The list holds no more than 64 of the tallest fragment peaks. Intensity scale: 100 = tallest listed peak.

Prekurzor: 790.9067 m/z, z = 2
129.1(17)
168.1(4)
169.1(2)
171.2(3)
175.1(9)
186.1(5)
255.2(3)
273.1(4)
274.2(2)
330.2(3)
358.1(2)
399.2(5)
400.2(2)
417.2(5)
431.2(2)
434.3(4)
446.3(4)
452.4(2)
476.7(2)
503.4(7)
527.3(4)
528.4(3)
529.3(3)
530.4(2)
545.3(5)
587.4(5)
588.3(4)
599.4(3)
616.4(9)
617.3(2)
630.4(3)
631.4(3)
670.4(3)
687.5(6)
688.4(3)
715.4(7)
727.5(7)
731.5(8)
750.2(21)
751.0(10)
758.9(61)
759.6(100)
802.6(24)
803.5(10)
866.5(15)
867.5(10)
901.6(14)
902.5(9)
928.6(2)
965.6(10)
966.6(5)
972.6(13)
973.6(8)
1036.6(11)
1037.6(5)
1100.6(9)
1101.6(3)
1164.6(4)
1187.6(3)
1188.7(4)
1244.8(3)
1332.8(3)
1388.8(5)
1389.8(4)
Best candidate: KGSGSQAVATTM(+15.99)ATVR
How sure: 0.99
Modified residues: oxidation on M12; Monoisotopic mass: 1579.7988 Da; Matched intensity: 28%; Cleavages seen: 9 of 15; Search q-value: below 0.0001; Protein: Pyruvate dehydrogenase E1 component (aceE, A0R0B0); Residues: 519-534; Measured neutral mass: 1579.799 Da
Ion assignments: 175.1: y1, 446.3: y4, 866.5: y8, 965.6: y9, 1036.6: y10, 1164.6: y11, 186.1: b2, 273.1: b3, 330.2: b4, 417.2: b5, 545.3: b6, 616.4: b7, 715.4: b8, 168.1: b2-H2O, 255.2: b3-H2O, 399.2: b5-H2O, 527.3: b6-H2O, 599.4: b7-NH3, 1188.7: b13-H2O, 1388.8: b15-H2O, 687.5: a8, 617.3: b7+i, 867.5: y8+i, 966.6: y9+i, 1037.6: y10+i

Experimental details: The sample was prepared from Mycolicibacterium smegmatis. The sample: material: whole cells; medium: Middlebrook 7H9; time: mid-exponential phase (OD600 0.8); genotype: wild type. The peptides result from digestion with trypsin. Instrument used: Orbitrap Fusion. The fragment scans are low resolution (about ±0.5 m/z).